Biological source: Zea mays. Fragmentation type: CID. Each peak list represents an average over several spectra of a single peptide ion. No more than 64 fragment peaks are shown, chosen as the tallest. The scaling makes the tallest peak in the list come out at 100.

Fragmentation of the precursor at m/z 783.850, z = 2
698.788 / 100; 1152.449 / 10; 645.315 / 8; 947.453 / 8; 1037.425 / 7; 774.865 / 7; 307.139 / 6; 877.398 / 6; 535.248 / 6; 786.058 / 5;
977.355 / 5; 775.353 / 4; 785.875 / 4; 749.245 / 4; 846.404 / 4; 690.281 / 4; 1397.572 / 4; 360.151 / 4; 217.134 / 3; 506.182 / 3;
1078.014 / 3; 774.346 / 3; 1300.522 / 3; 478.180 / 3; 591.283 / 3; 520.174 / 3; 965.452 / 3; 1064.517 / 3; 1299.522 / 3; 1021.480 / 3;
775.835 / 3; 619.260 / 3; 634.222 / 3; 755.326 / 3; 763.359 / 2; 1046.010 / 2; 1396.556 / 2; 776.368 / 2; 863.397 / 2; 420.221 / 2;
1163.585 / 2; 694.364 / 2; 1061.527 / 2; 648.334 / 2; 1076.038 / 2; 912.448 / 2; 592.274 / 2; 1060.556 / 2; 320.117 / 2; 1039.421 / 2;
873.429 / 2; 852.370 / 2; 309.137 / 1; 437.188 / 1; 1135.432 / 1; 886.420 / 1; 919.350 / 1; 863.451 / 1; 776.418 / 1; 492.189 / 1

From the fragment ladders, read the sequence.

Precursor (2+) at m/z 783.850: neutral mass 1565.685 Da.

y-ion ladder, read starting at the C-terminus, from H2O plus a proton (19.018):
y ion 307.139: +288.121 = residues left unassigned
y ion 420.221: +113.082 = L/I
y ion 535.248: +115.027 = D
y ion 648.334: +113.086 = L/I
y ion 763.359: +115.025 = D
y ion 877.398: +114.039 = N
y ion 1037.425: +160.027 = a gap that could be C + G
y ion 1152.449: +115.024 = D
y ion 1299.522: +147.073 = F
y ion 1396.556: +97.034 = P
Step from the final y ion to the whole peptide (MH+): 170.14 = residues left unassigned

Take a proton (1.007) as the start and read the b series from the N-terminus:
b ion 690.281: +689.274 = residues left unassigned
b ion 919.350: +229.069 = a gap that could be D + N

Partial sequence: [170.14 Da]PFD[160.027 Da]NDLDL[288.121 Da]. L = Leu or Ile.

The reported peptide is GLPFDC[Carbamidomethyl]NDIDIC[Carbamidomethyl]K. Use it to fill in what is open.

The gap of 170.14 is GL, calculated 170.106.
The gap of 160.027 is C[Carbamidomethyl], calculated 160.031.
The gap of 288.121 is C[Carbamidomethyl]K, calculated 288.126.
Whole peptide: calculated 1565.685 Da, measured 1565.685.

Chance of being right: 99%
Fragment matches: y2 +C[Carbamidomethyl]K at 307.139, y3 +I at 420.221, y4 +D at 535.248, y5 +I at 648.334, y6 +D at 763.359, y7 +N at 877.398, y8 +C[Carbamidomethyl] at 1037.425, y9 +D at 1152.449, y10 +F at 1299.522, y11 +P at 1396.556, y11++ at 698.788, y12++ +L at 755.326, b6 at 690.281, b8 +ND at 919.350, y9-NH3 at 1135.432, int(PFD) at 360.151, int(PFDC[Carbamidomethyl]) at 520.174, int(PFDC[Carbamidomethyl]N) at 634.222, int(PFDC[Carbamidomethyl]ND) at 749.245, y10 13C at 1300.522, y11 13C at 1397.572